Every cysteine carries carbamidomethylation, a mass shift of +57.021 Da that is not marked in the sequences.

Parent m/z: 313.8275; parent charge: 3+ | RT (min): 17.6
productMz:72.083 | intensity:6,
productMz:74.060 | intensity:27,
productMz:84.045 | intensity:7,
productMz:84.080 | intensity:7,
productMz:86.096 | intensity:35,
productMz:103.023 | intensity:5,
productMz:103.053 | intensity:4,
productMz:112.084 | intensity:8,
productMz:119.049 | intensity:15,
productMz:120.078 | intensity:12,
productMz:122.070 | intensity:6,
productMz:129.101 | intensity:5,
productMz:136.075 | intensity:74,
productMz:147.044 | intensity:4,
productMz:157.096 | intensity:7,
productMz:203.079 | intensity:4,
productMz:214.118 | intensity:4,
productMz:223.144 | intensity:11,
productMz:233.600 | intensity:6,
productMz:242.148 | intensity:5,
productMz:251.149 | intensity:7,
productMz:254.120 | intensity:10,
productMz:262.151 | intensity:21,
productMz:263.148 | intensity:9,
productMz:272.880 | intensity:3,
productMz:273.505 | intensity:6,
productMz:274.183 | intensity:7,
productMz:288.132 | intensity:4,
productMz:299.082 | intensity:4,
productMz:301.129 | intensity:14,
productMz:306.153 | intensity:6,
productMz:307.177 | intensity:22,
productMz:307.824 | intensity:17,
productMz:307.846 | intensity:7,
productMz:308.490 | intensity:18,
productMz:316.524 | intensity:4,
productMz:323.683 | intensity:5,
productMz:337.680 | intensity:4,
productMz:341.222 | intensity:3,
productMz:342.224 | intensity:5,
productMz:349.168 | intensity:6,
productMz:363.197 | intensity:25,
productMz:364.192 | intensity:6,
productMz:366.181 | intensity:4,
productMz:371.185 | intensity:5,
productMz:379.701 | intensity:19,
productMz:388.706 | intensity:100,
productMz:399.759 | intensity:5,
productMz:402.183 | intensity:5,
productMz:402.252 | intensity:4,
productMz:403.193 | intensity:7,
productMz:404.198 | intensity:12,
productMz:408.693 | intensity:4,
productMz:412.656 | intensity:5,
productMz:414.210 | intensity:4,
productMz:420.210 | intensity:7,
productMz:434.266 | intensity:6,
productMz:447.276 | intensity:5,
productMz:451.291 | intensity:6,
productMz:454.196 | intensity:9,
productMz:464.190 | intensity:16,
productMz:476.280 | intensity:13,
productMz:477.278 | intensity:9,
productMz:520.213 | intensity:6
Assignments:
74.06  T immonium
86.10  L/I immonium
136.08  Y immonium
251.15  internal HL
262.15  y(2)
301.13  internal YH
307.18  y(5)^2
307.82  prec-H2O^3
363.20  y(3)
379.70  y(6)-H2O^2
388.71  y(6)^2
414.21  internal YHL
464.19  b(3)
476.28  y(4)
ID: YYHLTSR
Confidence in the match: almost certain, 99%
Runners-up: none
Modified residues: none | Monoisotopic mass: 938.4610 Da | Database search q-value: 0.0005 | From protein: Protein EXORDIUM (L484_012731, W9R7W8) | Position in protein: 96-102 | Neutral mass: 938.461 Da | Order not shown by the fragments: S6-R7

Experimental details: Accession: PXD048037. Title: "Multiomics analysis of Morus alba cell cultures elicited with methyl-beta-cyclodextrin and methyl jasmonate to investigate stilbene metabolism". Sample origin: Morus alba. Sample details: material: suspension culture cells; extract: total protein, phenol extraction, tryptic digest. The proteins were cleaved with trypsin. Tandem mass spectra were obtained on 6550 iFunnel Q-TOF LC/MS by means of CID fragmentation.